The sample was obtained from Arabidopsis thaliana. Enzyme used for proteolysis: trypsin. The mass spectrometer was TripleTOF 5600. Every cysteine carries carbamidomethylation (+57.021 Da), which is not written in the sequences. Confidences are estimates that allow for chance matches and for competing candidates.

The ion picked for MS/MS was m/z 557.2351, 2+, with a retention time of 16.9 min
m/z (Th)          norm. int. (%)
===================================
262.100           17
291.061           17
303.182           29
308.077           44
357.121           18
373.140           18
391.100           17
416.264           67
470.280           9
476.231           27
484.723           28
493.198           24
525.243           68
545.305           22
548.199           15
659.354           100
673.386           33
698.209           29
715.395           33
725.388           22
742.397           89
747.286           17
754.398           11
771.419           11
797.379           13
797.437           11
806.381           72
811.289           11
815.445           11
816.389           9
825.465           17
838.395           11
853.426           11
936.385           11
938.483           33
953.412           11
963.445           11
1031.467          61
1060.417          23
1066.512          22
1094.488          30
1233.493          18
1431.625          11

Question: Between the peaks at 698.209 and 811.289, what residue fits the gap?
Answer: The separation is 113.080, consistent with leucine or isoleucine (L/I) at residue mass 113.084.

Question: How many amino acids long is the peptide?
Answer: The peptide is 8 residues long.

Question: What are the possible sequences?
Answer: CM[+15.9949]M[+15.9949]NELQR
Posterior probability: 99%
Not ruled out: none in contention

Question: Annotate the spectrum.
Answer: [(303.18, "y2"), (308.08, "b2"), (416.26, "y3"), (545.31, "y4"), (659.35, "y5"), (698.21, "b5"), (747.29, "b6-CH4SO"), (806.38, "y6"), (811.29, "b6"), (936.39, "y7-NH3"), (953.41, "y7")]

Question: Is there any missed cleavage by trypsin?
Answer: None.